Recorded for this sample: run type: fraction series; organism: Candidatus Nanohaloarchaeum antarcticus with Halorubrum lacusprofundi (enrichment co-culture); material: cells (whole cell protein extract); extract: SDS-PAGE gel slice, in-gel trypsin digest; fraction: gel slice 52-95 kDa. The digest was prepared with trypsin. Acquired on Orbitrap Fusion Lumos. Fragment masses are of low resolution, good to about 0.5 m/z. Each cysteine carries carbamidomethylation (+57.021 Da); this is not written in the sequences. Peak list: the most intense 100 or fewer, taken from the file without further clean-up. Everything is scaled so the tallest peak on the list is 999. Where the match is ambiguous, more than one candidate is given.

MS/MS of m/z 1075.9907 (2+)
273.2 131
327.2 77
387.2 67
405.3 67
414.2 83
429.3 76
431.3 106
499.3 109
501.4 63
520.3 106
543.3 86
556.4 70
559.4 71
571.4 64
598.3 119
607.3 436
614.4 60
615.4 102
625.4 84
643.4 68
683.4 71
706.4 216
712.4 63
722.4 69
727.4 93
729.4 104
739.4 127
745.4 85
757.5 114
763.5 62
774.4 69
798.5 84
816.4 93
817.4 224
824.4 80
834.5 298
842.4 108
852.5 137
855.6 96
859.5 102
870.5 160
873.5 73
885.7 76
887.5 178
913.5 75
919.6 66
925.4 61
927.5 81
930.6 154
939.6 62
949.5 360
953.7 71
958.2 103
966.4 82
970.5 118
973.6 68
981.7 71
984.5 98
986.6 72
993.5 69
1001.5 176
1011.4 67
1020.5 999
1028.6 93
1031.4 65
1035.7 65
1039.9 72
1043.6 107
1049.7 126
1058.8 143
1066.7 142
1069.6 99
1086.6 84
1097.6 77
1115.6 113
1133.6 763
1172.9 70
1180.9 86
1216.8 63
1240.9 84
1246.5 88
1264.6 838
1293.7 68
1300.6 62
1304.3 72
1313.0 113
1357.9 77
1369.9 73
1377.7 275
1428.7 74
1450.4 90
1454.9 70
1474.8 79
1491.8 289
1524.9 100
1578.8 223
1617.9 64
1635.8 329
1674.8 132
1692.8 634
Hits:
* ASNWGGSNLMIADQVSDEEK, 0.99
Chemical formula: C89H139N25O35S
Calculated mass: 2149.9586 Da
Mass error: +3.8 ppm
Bonds covered: 15 of 19
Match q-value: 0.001
Neutral mass: 2149.967 Da
Residues whose order the peaks leave open: A1-N3, E18-K20
Marked peaks: y3+ = 405.3; y4+ = 520.3; y5+ = 607.3; y6+ = 706.4; y7+ = 834.5; y8+ = 949.5; y9+ = 1020.5; y10+ = 1133.6; y11+ = 1264.6; y12+ = 1377.7; y13+ = 1491.8; y14+ = 1578.8; y15+ = 1635.8; y16+ = 1692.8; b3+ = 273.2; b8+ = 774.4; b9+ = 887.5; y3-H2O+ = 387.2; y7-NH3+ = 817.4; y10-H2O+ = 1115.6; y13-NH3+ = 1474.8; y15-H2O+ = 1617.9; y16-H2O+ = 1674.8; b5-NH3+ = 499.3; b6-NH3+ = 556.4; b7-NH3+ = 643.4; b8-NH3+ = 757.5; b9-NH3+ = 870.5; b10-NH3+ = 1001.5; b13-NH3+ = 1300.6; b14-NH3+ = 1428.7; a4+ = 431.3; a9+ = 859.5